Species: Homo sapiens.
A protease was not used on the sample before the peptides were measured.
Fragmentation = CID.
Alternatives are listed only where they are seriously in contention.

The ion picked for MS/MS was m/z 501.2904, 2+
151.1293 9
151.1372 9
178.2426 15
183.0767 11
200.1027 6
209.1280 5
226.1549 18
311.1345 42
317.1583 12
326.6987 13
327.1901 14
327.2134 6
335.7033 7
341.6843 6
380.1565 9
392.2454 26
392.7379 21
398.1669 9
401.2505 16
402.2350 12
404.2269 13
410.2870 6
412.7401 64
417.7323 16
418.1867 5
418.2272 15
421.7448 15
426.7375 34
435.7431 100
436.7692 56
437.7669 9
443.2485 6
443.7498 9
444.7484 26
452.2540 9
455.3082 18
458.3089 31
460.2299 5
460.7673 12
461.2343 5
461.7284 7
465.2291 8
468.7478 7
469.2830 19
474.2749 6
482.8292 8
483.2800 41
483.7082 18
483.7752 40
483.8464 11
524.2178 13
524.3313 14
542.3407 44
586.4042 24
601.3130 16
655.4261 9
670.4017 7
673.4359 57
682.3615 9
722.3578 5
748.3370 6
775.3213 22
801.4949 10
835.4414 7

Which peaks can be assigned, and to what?
458.3089: y4; 586.4042: y5 +K; 673.4359: y6 +S; 801.4949: y7 +Q; 401.2505: y7^2; 436.7692: y8^2 +A; 435.7431: b8^2; 655.4261: y6-H2O; 392.2454: y7-H2O^2; 392.7379: y7-NH3^2; 183.0767: b2-H2O; 311.1345: b3-H2O; 398.1669: b4-H2O; 682.3615: b6-H2O; 341.6843: b6-H2O^2; 426.7375: b8-H2O^2; 200.1027: int. AQ; 327.2134: int. RGI; 455.3082: int. KRGI

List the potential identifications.
EAQSKRGIL
Assignment confidence: near certain, 99%